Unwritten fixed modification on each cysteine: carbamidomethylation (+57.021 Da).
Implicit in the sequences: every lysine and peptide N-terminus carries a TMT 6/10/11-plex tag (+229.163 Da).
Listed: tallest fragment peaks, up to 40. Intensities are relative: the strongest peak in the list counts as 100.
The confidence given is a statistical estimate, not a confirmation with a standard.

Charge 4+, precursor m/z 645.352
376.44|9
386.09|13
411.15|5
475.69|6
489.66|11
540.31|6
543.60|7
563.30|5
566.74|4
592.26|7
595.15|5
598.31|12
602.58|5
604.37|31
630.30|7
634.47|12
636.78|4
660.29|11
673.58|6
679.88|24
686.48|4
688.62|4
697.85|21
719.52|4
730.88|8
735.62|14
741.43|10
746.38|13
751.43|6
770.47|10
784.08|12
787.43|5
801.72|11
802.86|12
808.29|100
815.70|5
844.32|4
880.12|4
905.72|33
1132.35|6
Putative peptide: IAEFTTNLTEEEEKSK with a sodium ion in place of a proton (+21.982 Da) (unlocalised), 0.90
Observed mass: 2577.379 Da
Annotation:
376.44 → y1+
604.37 → y6++
730.88 → y8++
746.38 → y15+++
686.48 → b10++
880.12 → b13++

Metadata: Species sampled: Homo sapiens. Sample conditions: run type: fraction series; material: hiPSC-derived pancreatic endocrine cells and adult pancreatic islets (mixed in TMT pool); extract: basic pH reversed-phase peptide fraction. Proteins were cut into peptides with trypsin. Tandem mass spectra were obtained on Orbitrap Fusion by means of CID fragmentation. Fragment masses are of low resolution, good to about 0.5 m/z.